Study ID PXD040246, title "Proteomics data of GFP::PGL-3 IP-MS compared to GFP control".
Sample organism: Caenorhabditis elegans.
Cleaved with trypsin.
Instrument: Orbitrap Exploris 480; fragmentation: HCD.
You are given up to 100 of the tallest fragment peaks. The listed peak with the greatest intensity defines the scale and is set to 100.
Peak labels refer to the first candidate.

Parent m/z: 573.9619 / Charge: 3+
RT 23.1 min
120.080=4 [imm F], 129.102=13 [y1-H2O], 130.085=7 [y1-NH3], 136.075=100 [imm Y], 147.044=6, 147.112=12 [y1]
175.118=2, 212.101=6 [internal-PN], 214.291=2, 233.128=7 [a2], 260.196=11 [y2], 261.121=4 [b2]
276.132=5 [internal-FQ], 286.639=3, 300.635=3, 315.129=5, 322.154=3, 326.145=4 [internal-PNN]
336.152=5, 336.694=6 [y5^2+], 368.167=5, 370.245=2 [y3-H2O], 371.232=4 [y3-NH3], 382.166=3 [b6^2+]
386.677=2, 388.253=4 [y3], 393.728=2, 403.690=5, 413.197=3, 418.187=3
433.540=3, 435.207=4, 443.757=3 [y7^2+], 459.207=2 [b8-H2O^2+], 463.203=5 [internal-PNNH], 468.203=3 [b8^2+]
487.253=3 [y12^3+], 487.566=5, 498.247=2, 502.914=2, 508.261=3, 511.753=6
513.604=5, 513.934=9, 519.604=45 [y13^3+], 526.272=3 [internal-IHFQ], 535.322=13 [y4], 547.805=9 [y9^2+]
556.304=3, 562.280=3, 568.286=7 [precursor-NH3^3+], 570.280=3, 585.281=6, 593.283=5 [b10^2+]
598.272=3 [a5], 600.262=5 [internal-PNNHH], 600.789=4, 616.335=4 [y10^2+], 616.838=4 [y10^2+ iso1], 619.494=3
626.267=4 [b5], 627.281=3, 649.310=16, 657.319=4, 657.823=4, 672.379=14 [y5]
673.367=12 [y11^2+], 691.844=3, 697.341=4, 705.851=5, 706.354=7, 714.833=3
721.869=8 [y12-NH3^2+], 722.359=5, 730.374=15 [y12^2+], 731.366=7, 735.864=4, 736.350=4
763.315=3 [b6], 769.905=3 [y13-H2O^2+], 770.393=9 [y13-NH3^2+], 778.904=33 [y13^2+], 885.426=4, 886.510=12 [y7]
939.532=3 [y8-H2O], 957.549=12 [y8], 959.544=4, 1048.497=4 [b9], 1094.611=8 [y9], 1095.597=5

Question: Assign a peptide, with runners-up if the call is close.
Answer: YPNNHHATIHFQLK (prob. 99%)